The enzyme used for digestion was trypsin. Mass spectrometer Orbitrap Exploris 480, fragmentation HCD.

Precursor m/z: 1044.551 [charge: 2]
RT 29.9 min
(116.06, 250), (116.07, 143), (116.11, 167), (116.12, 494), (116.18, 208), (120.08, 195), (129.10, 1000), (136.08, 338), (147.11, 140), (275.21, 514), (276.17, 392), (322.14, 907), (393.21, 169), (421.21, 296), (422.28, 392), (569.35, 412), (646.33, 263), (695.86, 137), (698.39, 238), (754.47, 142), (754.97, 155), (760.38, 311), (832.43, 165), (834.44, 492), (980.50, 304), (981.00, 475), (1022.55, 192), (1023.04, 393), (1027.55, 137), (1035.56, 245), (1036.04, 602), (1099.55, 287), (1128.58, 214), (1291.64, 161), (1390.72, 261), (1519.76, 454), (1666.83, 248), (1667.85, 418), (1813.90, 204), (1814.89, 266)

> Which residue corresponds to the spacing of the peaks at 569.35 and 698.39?
The gap comes to 129.04. The residue that fits is glutamate (E), residue mass 129.04.

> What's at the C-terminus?
K, that is, lysine.

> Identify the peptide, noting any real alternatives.
TGYVPGRTPAQYVEFFKK
Certainty: almost certain

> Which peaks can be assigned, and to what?
immonium F = 120.08; y1-H2O = 129.10; immonium Y = 136.08; y1 = 147.11; y2 = 275.21; internal-FK = 276.17; b3 = 322.14; a4 = 393.21; b4 = 421.21; y3 = 422.28; y4 = 569.35; b12++ = 646.33; b13++ = 695.86; y5 = 698.39; b14++ = 760.38; b8 = 832.43; precursor-NH3++ = 1036.04; b11 = 1128.58; b12 = 1291.64; b13 = 1390.72; b14 = 1519.76; b15 = 1666.83; b16 = 1813.90; b16 13C = 1814.89